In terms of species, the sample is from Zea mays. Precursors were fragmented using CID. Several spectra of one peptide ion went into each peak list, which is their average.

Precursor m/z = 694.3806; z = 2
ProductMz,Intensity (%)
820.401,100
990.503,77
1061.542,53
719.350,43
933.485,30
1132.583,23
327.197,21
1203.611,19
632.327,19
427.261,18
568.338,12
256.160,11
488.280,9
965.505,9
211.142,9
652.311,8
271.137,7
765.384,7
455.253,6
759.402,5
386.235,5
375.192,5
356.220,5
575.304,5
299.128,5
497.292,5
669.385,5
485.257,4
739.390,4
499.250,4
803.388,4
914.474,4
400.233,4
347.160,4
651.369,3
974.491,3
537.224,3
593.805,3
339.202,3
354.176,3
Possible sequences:
* AIAAAGITSGSIAER: 99%
Molecular formula: C58H102N18O21; Calculated mass: 1386.7467 Da; Intensity explained: 83%; Order not fixed by the main ion series: A1-I2, A13-R15
Peaks accounted for: y3 = 375.192; y4 = 488.280; y5 = 575.304; y6 = 632.327; y7 = 719.350; y8 = 820.401; y9 = 933.485; y10 = 990.503; y11 = 1061.542; y12 = 1132.583; y13 = 1203.611; b3 = 256.160; b4 = 327.197; b6 = 455.253; b7 = 568.338; b8 = 669.385; y8-17 = 803.388; y13-17^2 = 593.805; b8-18 = 651.369; a6 = 427.261; int. AAAG = 271.137